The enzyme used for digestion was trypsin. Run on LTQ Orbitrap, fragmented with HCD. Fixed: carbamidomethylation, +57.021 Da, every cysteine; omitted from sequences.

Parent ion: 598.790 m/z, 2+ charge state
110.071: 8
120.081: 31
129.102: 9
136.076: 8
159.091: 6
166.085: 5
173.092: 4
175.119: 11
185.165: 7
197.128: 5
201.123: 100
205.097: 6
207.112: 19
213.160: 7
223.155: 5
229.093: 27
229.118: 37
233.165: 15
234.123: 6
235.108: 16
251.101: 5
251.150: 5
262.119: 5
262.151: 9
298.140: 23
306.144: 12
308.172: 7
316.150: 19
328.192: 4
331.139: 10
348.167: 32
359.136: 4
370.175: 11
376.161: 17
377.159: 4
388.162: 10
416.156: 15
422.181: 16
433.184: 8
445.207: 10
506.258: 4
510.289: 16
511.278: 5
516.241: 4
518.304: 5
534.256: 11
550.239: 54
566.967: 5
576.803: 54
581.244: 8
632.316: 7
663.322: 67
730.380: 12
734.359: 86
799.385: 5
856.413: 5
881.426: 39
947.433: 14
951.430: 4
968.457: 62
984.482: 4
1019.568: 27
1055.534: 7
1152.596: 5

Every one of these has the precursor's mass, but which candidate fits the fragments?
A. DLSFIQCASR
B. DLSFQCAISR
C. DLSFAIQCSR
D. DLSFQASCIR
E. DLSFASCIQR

C

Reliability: 0.99
Identified fragments:
- 120.081: imm(F)
- 175.119: y1
- 201.123: a2
- 207.112: SF-CO internal
- 229.118: b2
- 235.108: SF internal
- 262.151: y2
- 298.140: b3-H2O
- 306.144: SFA internal
- 316.150: b3
- 422.181: y3
- 445.207: b4-H2O
- 506.258: a5
- 516.241: b5-H2O
- 534.256: b5
- 550.239: y4
- 663.322: y5
- 734.359: y6
- 881.426: y7
- 951.430: y8-NH3
- 968.457: y8